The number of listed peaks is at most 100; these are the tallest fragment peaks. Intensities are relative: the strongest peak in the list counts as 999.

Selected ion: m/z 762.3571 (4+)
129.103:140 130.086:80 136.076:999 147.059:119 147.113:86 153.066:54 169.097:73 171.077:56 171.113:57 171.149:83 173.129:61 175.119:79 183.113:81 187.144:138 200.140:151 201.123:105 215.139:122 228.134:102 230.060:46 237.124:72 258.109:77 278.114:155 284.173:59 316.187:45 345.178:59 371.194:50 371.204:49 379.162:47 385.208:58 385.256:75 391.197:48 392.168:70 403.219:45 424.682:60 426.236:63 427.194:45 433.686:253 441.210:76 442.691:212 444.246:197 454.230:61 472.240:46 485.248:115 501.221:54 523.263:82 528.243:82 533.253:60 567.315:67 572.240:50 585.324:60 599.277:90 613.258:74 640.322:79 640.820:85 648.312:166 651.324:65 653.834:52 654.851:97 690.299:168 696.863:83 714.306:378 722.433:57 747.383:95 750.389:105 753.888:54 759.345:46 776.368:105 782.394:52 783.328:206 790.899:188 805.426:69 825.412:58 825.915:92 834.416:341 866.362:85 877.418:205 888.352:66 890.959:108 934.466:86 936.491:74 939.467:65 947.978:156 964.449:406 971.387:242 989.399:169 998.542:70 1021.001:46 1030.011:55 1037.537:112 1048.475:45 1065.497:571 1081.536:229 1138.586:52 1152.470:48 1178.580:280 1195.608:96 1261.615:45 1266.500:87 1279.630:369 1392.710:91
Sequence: TPQNSADC[Propionamide]TYNLSSTLTLTSTQYNSHK
Estimated probability: 95%
Molecular formula: C127H200N36O49S
Monoisotopic mass: 3045.3986 Da
Intensity explained: 67%
Bonds covered: 23 of 26
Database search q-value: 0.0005
Fragment matches: 136.08 Y immonium, 1065.50 y9, 964.45 y8, 714.31 b7, 1279.63 y11, 834.42 y15++, 1178.58 y10, 971.39 b9-H2O, 877.42 y7, 790.90 y14++, 989.40 b9, 648.31 y5, 947.98 y17++, 278.11 YN internal, 200.14 NL-CO internal, 129.10 y1-H2O, 187.14 TL-CO internal, 215.14 TL internal, 485.25 y4, 890.96 y16++, 776.37 y6, 201.12 LS internal, 228.13 NL internal, 747.38 y13++, 825.92 y15-H2O++ 13C, 1392.71 y12, 599.28 b6, 1266.50 b11, 147.11 y1, 640.82 y11++ 13C, 696.86 y12++, 528.24 b5, 183.11 LS-H2O internal, 130.09 y1-NH3, 640.32 y11++, 441.21 b4, 613.26 PQNSAD internal, 888.35 b8, 939.47 y17-NH3++, 173.13 LS-CO internal, 533.25 y9++, 284.17 y2, 825.41 y15-H2O++, 171.11 a2, 782.39 y14-NH3++, 371.20 y3, 1152.47 b10, 391.20 YNL internal, 379.16 TYN internal, 759.35 y6-NH3, 1021.00 y18-NH3++, 403.22 STLT internal, 1048.48 y9-NH3, 1261.62 y11-H2O, 316.19 TLT internal, 427.19 PQNS internal

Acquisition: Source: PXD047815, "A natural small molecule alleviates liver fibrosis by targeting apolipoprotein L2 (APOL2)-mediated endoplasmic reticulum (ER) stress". The sample derives from Homo sapiens. The sample: strain: LX-2; material: cell lysate; treatment: TGF-β1. enzyme=trypsin. Fragmentation by HCD; spectra measured on Q Exactive.